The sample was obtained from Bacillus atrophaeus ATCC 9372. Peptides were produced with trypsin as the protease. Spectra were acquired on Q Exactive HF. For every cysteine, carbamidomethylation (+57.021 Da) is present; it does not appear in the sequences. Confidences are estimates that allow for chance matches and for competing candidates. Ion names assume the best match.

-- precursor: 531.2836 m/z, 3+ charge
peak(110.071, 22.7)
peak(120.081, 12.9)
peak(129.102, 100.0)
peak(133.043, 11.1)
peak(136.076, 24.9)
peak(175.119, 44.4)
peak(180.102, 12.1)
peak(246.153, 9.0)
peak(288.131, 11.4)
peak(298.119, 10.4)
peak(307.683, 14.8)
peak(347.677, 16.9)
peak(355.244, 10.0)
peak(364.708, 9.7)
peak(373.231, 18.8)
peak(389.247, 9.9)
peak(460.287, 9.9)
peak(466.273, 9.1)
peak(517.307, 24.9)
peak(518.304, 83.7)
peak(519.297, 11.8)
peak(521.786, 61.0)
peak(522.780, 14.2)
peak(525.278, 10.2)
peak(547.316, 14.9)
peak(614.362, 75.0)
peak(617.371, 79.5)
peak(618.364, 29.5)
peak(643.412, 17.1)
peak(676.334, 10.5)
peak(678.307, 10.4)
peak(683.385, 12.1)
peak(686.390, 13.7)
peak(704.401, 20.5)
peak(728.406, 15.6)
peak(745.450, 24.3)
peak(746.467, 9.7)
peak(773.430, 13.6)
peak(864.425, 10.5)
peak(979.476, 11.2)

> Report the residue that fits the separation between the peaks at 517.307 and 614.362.
That is a gap of 97.055, so it matches proline (P) (residue mass 97.053).

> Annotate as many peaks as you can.
175.119 -> y1 +R, 246.153 -> y2 +A, 460.287 -> y4 +TL, 517.307 -> y5 +G, 614.362 -> y6 +P, 307.683 -> y6++, 728.406 -> y7 +N, 364.708 -> y7++, 355.244 -> b3 +RVV, 518.304 -> b4 +Y, 617.371 -> b5 +V, 704.401 -> b6 +S, 864.425 -> b7 +C, 120.081 -> b2-NH3++, 686.390 -> b6-H2O, 525.278 -> precursor-H2O+++, 133.043 -> C(cam) immonium, 136.076 -> Y immonium

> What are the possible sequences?
RVVYVSCNPGTLAR
ID confidence: 0.99

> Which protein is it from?
RNA methyltransferase (BATR1942_00900, A0ABM5LTN3), residues 409 to 422.

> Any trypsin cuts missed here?
1; cleavage was missed after R1.

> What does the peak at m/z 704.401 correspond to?
The ion b6 gives the peak at m/z 704.401; it corresponds to the first 6 residues (RVVYVS), charge 1+.